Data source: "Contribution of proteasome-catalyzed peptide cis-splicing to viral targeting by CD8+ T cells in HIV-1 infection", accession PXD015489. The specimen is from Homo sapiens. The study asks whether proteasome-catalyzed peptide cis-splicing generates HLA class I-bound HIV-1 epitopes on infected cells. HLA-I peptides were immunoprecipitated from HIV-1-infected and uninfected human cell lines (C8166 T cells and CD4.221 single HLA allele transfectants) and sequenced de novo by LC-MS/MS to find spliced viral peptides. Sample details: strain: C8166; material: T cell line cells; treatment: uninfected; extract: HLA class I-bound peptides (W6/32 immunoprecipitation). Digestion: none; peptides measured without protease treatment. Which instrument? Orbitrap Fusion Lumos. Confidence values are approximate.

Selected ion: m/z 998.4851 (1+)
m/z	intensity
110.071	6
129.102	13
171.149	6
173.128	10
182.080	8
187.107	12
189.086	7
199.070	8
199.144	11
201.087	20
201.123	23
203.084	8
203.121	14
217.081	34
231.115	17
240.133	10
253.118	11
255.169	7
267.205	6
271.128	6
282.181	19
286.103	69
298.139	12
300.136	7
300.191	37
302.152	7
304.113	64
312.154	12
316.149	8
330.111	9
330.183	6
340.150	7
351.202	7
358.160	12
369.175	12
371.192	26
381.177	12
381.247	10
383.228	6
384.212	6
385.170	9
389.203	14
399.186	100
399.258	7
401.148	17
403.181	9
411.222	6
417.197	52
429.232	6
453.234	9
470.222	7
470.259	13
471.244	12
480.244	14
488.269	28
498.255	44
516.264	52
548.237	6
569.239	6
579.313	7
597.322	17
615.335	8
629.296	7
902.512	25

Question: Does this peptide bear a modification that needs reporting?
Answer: No reportable modification.

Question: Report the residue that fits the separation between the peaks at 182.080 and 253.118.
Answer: The interval measures 71.038 and matches alanine (A), residue mass 71.037.

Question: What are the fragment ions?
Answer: [(182.080, "y1 +Y"), (253.118, "y2 +A"), (217.081, "b2 +SE"), (304.113, "b3 +S"), (417.197, "b4 +L"), (516.264, "b5 +V"), (615.335, "b6 +V"), (399.186, "b4-H2O"), (498.255, "b5-H2O"), (597.322, "b6-H2O"), (189.086, "a2"), (389.203, "a4"), (488.269, "a5"), (282.181, "int(SLV-H2O)"), (300.191, "int(SLV)"), (302.152, "int(VMA)"), (330.183, "int(VVM)"), (399.258, "int(SLVV)"), (429.232, "int(ESLV)")]

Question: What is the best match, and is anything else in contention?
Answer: SESLVVMAY
How sure: 99%